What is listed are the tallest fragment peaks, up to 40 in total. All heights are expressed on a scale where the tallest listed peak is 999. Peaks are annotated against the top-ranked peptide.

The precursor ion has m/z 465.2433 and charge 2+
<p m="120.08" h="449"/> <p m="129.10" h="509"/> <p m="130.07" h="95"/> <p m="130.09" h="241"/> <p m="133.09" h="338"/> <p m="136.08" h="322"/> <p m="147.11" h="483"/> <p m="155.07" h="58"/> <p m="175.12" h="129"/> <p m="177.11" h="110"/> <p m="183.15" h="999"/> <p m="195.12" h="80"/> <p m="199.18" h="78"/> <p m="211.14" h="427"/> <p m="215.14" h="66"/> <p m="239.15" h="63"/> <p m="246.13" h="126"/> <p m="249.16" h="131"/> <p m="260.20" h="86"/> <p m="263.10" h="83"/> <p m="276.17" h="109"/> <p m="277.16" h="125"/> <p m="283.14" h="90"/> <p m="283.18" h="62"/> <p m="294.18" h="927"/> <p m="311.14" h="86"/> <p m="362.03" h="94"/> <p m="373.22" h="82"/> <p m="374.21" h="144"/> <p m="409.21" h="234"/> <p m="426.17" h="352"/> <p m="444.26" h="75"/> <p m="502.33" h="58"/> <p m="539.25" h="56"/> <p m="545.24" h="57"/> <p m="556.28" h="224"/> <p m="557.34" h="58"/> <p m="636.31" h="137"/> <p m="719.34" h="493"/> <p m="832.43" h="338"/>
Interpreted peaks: {"a2": 183.15, "y2": 294.18, "y1-H2O": 129.10, "y5": 719.34, "y1": 147.11, "Imm-F": 120.08, "b2": 211.14, "YFD internal": 426.17, "y6": 832.43, "Imm-Y": 136.08, "y1-NH3": 130.09, "y3": 409.21, "y4": 556.28, "b3": 374.21, "b5": 636.31, "y2-NH3": 277.16, "y2-H2O": 276.17, "YF-CO internal": 283.14, "YF internal": 311.14, "FD internal": 263.10, "y4-NH3": 539.25}
Proposed peptides:
#1 PLYFDFK: 99%
PTMs: none
Molecular formula: C48H64N8O11
Calculated mass: 928.4695 Da
Precursor error: +2.8 ppm
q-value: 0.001
Neutral mass: 928.472 Da
Order not fixed by the main ion series: none

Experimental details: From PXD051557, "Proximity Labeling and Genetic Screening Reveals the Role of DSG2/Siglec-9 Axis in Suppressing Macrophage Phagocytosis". Sampled organism(s): Homo sapiens. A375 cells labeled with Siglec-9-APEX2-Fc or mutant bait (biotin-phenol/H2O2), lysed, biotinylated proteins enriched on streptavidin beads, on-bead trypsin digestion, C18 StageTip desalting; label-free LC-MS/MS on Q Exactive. Sample details: strain: A375 melanoma cell line; material: cells; extract: streptavidin enrichment of biotinylated proteins. Cleaved with trypsin. MS instrument: Q Exactive | fragmentation: HCD.